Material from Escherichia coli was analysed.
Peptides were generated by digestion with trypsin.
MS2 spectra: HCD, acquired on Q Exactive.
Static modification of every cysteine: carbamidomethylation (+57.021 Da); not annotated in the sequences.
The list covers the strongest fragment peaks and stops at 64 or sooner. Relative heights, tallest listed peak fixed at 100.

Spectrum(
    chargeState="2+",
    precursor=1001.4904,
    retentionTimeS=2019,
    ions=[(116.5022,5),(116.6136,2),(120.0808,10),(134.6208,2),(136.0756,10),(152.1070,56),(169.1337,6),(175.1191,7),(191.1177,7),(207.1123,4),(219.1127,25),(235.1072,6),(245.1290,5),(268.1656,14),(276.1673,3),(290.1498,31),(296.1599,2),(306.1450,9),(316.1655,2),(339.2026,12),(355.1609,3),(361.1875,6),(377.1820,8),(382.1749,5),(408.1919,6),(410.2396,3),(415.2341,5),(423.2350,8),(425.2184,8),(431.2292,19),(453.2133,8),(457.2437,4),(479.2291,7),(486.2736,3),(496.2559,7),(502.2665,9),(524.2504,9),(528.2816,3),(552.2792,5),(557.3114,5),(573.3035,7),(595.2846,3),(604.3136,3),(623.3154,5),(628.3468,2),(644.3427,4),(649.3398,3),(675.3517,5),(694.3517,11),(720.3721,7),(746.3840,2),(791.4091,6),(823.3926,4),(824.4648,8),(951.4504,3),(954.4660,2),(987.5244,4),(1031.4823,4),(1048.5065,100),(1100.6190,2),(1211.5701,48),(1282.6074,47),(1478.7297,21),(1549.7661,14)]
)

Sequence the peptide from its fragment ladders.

Precursor: m/z 1001.4904; charge: 2+; neutral mass: 2000.966 Da.

y-ion ladder, read starting at the C-terminus, from H2O plus a proton (19.018):
y1 175.1191: +156.1013 = R
y2 276.1673: +101.0482 = T
y3 423.2350: +147.0677 = F
y4 552.2792: +129.0442 = E
y5 623.3154: +71.0362 = A
y6 694.3517: +71.0363 = A
y7 823.3926: +129.0409 = E
y8 951.4504: +128.0578 = Q
y9 1048.5065: +97.0561 = P
y10 1211.5701: +163.0636 = Y
y11 1282.6074: +71.0373 = A
y ion 1478.7297: +196.1223 = a gap (could be P + V, in either order)
y ion 1549.7661: +71.0364 = A
How far from the last y ion to MH+? 452.21 = a gap (residues unknown)

The b ions, taken from the N-terminus, build up from a proton (1.007):
b2 219.1127: +218.1054 = a gap (could be A + F, in either order)
b3 290.1498: +71.0371 = A
b4 453.2133: +163.0635 = Y
b5 524.2504: +71.0371 = A
b ion 720.3721: +196.1217 = a gap (could be P + V, in either order)
b ion 791.4091: +71.0370 = A
b ion 954.4660: +163.0569 = Y

That gives (218.1054 Da)AYA(196.1217 Da)AYPQEAAEFTR; these steps do not settle the rest.

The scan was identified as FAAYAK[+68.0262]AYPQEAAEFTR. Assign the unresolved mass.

218.1054 = FA (calculated 218.106)
196.1217 = K[+68.0262] (calculated 196.121)
Peptide mass: 2000.963 Da (calculated).

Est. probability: 0.99
Peak assignments: 120.0808 [immonium F] | 136.0756 [immonium Y] | 175.1191 [y_1] | 191.1177 [a_2] | 207.1123 [int AY-CO] | 219.1127 [b_2] | 235.1072 [int AY] | 268.1656 [int AK[+68.0262]] | 276.1673 [y_2] | 290.1498 [b_3] | 306.1450 [int AAY] | 339.2026 [int AK[+68.0262]A] | 355.1609 [int PQE] | 377.1820 [int AAYA] | 423.2350 [y_3] | 425.2184 [a_4] | 431.2292 [int YAK[+68.0262]] | 453.2133 [b_4] | 496.2559 [a_5] | 502.2665 [int AYAK[+68.0262]] | 524.2504 [b_5] | 528.2816 [int K[+68.0262]AYP] | 552.2792 [y_4] | 623.3154 [y_5] | 694.3517 [y_6] | 720.3721 [b_6] | 791.4091 [b_7] | 823.3926 [y_7] | 951.4504 [y_8] | 954.4660 [b_8] | 1031.4823 [y_9-NH3] | 1048.5065 [y_9] | 1211.5701 [y_10] | 1282.6074 [y_11] | 1478.7297 [y_12] | 1549.7661 [y_13]